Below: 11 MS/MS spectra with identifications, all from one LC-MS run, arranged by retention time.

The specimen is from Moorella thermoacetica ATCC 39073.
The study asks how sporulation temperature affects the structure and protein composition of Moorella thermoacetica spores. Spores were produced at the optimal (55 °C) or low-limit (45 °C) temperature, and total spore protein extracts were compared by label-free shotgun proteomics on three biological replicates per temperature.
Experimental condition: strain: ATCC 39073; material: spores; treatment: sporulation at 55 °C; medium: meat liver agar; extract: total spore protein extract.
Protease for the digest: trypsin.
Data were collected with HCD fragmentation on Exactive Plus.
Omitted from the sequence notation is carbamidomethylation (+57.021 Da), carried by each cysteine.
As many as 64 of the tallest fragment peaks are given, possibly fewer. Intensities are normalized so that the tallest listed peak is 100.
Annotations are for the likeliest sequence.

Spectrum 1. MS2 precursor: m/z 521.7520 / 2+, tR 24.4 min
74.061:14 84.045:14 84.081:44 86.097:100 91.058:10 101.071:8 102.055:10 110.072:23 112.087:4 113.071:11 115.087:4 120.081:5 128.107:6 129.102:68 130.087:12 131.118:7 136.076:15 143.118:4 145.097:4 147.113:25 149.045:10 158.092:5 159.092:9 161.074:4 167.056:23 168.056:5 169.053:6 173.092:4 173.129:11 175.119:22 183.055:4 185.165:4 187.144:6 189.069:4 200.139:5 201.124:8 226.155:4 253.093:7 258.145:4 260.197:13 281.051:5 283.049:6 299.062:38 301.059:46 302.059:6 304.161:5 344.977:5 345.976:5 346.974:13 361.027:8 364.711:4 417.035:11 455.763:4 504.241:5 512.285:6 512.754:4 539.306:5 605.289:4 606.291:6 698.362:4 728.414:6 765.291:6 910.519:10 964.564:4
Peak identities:
y1 +K	147.113
y2 +I	260.197
y4 +HD	512.285
y5 +W	698.362
y1-18	129.102
y1-17	130.087
b7-18	765.291
a1	102.055
p-18(2+)	512.754
E-18 immonium	84.045
K-17 immonium	84.081
L/I immonium	86.097
H immonium	110.072
W immonium	159.092
First choice: EGSAWHDIK (high, 99%)

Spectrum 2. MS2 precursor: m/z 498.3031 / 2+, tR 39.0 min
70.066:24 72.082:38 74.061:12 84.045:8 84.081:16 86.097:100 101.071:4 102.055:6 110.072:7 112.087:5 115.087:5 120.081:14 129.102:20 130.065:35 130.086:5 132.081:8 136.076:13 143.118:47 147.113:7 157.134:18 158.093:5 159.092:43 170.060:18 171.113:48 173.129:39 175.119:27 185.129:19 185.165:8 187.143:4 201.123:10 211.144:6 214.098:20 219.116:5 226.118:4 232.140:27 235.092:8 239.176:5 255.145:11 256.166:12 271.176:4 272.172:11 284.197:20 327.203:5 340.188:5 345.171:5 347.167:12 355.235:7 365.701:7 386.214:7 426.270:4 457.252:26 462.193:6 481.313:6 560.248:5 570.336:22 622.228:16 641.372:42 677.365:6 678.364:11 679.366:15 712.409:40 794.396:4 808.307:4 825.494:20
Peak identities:
y1 +R	175.119
y2 +P	272.172
y3 +N	386.214
y4 +A	457.252
y5 +I	570.336
y6 +A	641.372
y7 +A	712.409
y8 +L	825.494
b2 +AV	171.113
b3 +L	284.197
b4 +A	355.235
b5 +A	426.270
y1-17	158.093
y2-17	255.145
a2	143.118
LA-28 internal	157.134
LA internal	185.129
LAA internal	256.166
AAIA internal	327.203
P immonium	70.066
V immonium	72.082
L/I immonium	86.097
R-17 immonium	112.087
First choice: AVLAAIANPR (high, 99%)

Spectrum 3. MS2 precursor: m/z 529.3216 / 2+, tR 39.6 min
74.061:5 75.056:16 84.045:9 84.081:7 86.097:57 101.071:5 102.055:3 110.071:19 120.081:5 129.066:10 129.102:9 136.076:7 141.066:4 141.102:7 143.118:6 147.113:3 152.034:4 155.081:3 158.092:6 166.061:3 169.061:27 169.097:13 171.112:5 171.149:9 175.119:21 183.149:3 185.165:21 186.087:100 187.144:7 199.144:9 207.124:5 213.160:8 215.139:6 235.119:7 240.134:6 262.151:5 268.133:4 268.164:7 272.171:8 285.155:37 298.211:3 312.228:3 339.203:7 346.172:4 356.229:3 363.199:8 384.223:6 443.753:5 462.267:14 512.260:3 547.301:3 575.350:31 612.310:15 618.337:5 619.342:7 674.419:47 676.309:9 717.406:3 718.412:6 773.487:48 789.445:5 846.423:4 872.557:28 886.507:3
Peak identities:
y1 +R	175.119
y2 +S	262.151
y3 +T	363.199
y4 +V	462.267
y5 +L	575.350
y6 +V	674.419
y7 +V	773.487
y8 +V	872.557
b2 +GQ	186.087
b3 +V	285.155
b4 +V	384.223
y3-17	346.172
b2-17	169.061
a2	158.092
a4	356.229
VV-28 internal	171.149
VL-28 internal	185.165
VV internal	199.144
VL internal	213.160
VVV internal	298.211
VVL internal	312.228
T immonium	74.061
Q-17 immonium	84.045
L/I immonium	86.097
Q immonium	101.071
First choice: GQVVVLVTSR (high, 99%)
Likely interfering peptide: VAPAVAMAVAR (2+, m/z 528.30): b2 171.112, b3 268.164, b4 339.203, y5 547.301, y6 618.337, y7 717.406

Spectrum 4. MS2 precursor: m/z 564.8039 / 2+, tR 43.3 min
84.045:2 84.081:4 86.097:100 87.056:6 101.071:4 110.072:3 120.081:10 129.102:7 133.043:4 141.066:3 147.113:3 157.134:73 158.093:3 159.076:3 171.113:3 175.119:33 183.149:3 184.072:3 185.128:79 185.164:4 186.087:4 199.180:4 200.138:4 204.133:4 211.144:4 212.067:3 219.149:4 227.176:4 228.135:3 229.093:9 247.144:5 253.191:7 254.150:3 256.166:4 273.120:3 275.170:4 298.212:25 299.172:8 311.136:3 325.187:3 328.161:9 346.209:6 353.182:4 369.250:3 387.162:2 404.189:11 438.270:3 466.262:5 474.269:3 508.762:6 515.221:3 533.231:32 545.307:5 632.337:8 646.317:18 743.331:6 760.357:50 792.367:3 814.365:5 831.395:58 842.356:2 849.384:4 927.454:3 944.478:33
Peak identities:
y1 +R	175.119
y3 +ND	404.189
y4 +E	533.231
y5 +I	646.317
y6 +N	760.357
y7 +A	831.395
y8 +L	944.478
b2 +AL	185.128
b3 +L	298.212
b4 +A	369.250
y1-17	158.093
y2-17	273.120
y3-17	387.162
y4-18	515.221
y6-17	743.331
y7-17	814.365
y8-17	927.454
b5-17	466.262
a2	157.134
AN internal	186.087
LL-28 internal	199.180
NI-28 internal	200.138
LL internal	227.176
NI internal	228.135
LAN internal	299.172
E-18 immonium	84.045
L/I immonium	86.097
N immonium	87.056
First choice: ALLANIENDR (high, 99%)
Likely interfering peptide: NNVFVVATGCSAQAAGK (3+, m/z 565.28): y1 147.113, y2 204.133, b2 229.093, y3 275.170, b3 328.161, y4 346.209, y5 474.269, y6 545.307, y7 632.337, y8 792.367, y9 849.384

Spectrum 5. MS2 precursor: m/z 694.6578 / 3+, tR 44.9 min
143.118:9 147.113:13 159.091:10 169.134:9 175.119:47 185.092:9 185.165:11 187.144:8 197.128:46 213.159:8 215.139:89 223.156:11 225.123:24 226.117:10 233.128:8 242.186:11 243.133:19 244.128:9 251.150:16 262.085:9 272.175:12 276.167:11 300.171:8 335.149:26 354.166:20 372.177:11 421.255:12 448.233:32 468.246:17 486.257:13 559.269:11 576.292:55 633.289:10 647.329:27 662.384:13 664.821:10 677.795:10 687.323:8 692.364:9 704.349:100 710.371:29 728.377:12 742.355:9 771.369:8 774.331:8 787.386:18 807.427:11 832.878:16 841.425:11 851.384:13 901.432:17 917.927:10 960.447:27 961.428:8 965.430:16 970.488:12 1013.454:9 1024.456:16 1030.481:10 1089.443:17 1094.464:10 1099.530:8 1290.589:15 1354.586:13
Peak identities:
y1 +R	175.119
y2 +C	335.149
y3 +L	448.233
y4 +Q	576.292
y5 +A	647.329
y6 +G	704.349
y7 +M[Oxidation]	851.384
y8 +N	965.430
y9 +E	1094.464
y11 +PY	1354.586
y11(2+)	677.795
b2 +EI	243.133
b3 +E	372.177
b6 +LKD	728.377
b9(2+) +PYE	559.269
y6-17	687.323
y7-64	787.386
y8-64	901.432
y11-64	1290.589
b2-18	225.123
b3-18	354.166
b6-18	710.371
b7-18	807.427
b8-18	970.488
b9-18	1099.530
a2	215.139
LK internal	242.186
KD internal	244.128
NM[Oxidation] internal	262.085
ELKD internal	486.257
First choice: EIELKDPYENM[Oxidation]GAQLCR (high, 99%)

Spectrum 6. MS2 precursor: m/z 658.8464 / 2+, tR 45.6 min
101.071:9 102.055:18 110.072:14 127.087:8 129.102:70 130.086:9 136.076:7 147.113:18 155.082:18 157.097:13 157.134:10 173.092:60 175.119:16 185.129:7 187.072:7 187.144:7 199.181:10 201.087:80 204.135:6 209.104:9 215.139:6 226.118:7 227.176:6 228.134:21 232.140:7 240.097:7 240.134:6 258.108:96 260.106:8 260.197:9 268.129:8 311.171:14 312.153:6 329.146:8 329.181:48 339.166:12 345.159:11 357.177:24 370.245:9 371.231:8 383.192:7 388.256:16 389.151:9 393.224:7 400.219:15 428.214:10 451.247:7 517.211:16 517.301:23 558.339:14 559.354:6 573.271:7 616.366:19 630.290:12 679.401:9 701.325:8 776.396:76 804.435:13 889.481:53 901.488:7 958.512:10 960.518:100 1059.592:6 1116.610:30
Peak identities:
y1 +K	147.113
y2 +I	260.197
y3 +Q	388.256
y4 +E	517.301
y5 +V	616.366
y6 +C	776.396
y7 +I	889.481
y8 +A	960.518
y9 +V	1059.592
y10 +G	1116.610
b2 +AE	201.087
b3 +G	258.108
b4 +V	357.177
b5 +A	428.214
b7 +IC	701.325
y1-18	129.102
y1-17	130.086
y3-18	370.245
y3-17	371.231
b3-18	240.097
b4-18	339.166
a2	173.092
a4	329.181
a5	400.219
GV internal	157.097
AI-28 internal	157.134
AI internal	185.129
EG internal	187.072
GVA internal	228.134
CV internal	260.106
AIC internal	345.159
CVE internal	389.151
CVEQ internal	517.211
Q immonium	101.071
E immonium	102.055
First choice: AEGVAICVEQIK (high, 99%)

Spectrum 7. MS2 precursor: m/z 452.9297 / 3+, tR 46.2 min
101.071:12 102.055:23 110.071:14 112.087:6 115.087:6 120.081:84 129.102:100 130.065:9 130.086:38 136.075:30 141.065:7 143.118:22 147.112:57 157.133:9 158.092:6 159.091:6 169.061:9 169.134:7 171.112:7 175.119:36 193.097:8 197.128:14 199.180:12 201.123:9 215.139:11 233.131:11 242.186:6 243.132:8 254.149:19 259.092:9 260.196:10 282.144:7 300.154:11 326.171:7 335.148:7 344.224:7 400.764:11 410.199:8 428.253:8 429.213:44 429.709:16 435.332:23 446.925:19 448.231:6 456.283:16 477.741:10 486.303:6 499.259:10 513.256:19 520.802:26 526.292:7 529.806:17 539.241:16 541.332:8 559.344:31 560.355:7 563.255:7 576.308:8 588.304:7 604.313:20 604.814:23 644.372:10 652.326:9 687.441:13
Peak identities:
y1 +K	147.112
y2 +I	260.196
y5 +GEL	559.344
y6 +K	687.441
y6(2+)	344.224
y7(2+) +L	400.764
y9(2+) +EE	529.806
y1-18	129.102
y1-17	130.086
y2-18	242.186
y5-18	541.332
y8-18(2+)	456.283
y9-18(2+)	520.802
b2-17	169.061
b3-17	282.144
b4-18	410.199
b5-18	539.241
b6-18	652.326
a1	101.071
a2	158.092
p-18(3+)	446.925
GIE internal	300.154
ELKG internal	428.253
E immonium	102.055
First choice: QGIEELKGELIK (high, 99%)

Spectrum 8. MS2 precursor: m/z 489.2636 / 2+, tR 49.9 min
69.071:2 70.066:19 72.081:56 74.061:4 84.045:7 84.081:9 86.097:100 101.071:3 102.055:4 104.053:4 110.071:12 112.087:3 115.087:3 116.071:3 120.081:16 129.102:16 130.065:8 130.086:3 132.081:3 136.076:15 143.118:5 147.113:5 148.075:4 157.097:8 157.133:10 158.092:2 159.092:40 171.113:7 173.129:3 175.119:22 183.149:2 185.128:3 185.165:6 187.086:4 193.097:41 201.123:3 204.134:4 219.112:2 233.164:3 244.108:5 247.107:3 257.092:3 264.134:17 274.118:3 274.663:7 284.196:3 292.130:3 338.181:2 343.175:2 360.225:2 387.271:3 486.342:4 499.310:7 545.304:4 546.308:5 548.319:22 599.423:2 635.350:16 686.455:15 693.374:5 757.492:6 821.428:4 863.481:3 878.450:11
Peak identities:
y1 +R	175.119
y2 +Y	338.181
y4 +PL	548.319
y4(2+)	274.663
y5 +S	635.350
y6 +W	821.428
y7 +G	878.450
b2 +VG	157.097
b3 +W	343.175
y1-17	158.092
a2	129.102
GW internal	244.108
WS internal	274.118
P immonium	70.066
V immonium	72.081
L/I immonium	86.097
R-17 immonium	112.087
Y immonium	136.076
W immonium	159.092
First choice: VGWSPLYR (high, 99%)

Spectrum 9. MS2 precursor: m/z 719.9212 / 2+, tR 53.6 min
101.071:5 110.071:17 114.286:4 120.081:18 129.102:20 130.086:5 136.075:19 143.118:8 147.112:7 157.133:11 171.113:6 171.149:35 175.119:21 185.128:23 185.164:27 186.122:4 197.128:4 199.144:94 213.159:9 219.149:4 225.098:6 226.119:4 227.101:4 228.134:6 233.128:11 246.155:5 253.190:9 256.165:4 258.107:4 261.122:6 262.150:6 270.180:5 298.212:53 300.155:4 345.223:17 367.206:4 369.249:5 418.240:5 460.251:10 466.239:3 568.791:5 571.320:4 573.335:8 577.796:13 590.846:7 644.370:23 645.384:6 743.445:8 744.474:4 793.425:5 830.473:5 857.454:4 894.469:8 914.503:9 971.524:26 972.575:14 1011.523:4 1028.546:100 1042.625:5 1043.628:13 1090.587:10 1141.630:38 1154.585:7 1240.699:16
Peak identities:
y1 +R	175.119
y2 +A	246.155
y3 +V	345.223
y4 +D	460.251
y5 +I	573.335
y6 +A	644.370
y7 +V	743.445
y9 +GN	914.503
y10 +G	971.524
y11 +G	1028.546
y12 +I	1141.630
y12(2+)	571.320
y13 +V	1240.699
b2 +VV	199.144
b3 +V	298.212
y11-17	1011.523
a2	171.149
IG-28 internal	143.118
AI-28 internal	157.133
IG internal	171.113
AI internal	185.128
VI-28 internal	185.164
VI internal	213.159
IGG internal	228.134
VIG internal	270.180
AID internal	300.155
VVIG internal	369.249
First choice: VVVIGGGNVAIDVAR (high, 99%)

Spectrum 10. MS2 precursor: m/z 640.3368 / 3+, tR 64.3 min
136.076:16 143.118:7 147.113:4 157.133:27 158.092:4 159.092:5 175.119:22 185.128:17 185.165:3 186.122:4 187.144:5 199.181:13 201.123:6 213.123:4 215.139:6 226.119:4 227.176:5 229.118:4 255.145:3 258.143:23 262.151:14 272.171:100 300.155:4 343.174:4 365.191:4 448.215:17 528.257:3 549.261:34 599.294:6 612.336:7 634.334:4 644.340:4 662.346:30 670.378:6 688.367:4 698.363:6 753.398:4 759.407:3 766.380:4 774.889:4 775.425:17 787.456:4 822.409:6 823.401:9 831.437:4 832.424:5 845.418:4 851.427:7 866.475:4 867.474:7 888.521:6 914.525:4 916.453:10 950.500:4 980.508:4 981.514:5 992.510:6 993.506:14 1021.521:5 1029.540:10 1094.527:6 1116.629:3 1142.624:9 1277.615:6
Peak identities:
y1 +R	175.119
y2 +P	272.171
y6	688.367
y7 +Y	851.427
y8 +V	950.500
y9 +A	1021.521
y14(2+)	774.889
y15(2+) +I	831.437
b3 +SGL	258.143
y1-17	158.092
y2-17	255.145
y11-18(2+)	599.294
y14-17(2+)	766.380
p-18(3+)	634.334
GIGH internal	365.191
Y immonium	136.076
First choice: SGLIYGIGHAVYTLSDPR (fairly high, 90%)
Likely interfering peptide: AIAQTGMKDILILTGESR (3+, m/z 639.69): b2 185.128, y2 262.151, y4 448.215, y5 549.261, y6 662.346, y7 775.425, y8 888.521, b9 916.453, b10 1029.540, y10 1116.629, b11 1142.624

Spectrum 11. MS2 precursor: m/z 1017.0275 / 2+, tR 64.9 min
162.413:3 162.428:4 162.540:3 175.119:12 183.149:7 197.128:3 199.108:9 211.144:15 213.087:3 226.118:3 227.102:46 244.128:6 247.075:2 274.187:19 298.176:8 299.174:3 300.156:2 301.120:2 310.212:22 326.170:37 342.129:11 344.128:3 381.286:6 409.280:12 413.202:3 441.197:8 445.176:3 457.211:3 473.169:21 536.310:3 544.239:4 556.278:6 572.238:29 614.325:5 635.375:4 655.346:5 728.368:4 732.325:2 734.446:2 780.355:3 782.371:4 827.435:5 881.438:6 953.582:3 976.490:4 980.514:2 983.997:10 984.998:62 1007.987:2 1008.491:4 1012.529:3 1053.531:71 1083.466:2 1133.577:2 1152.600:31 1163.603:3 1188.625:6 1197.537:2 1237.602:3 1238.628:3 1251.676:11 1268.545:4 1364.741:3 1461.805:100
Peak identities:
y1 +R	175.119
y2 +V	274.187
y5 +PQD	614.325
y6 +N	728.368
y7 +V	827.435
y9 +PE	1053.531
y10 +V	1152.600
y11 +V	1251.676
y12 +L	1364.741
y13 +P	1461.805
b2 +MD	247.075
b3 +P	344.128
b4 +E	473.169
b5 +V	572.238
b7 +PL	782.371
b8 +V	881.438
b9 +V	980.514
a4	445.176
a5	544.239
PL-28 internal	183.149
VP internal	197.128
PE-28 internal	199.108
PL internal	211.144
DP internal	213.087
PQ internal	226.118
PE internal	227.102
VPL internal	310.212
PEV internal	326.170
DPE internal	342.129
VPLV internal	409.280
DPEV internal	441.197
PEVPL internal	536.310
PEVPLV internal	635.375
First choice: MDPEVPLVVPEVNPQDVR (fairly high, 90%)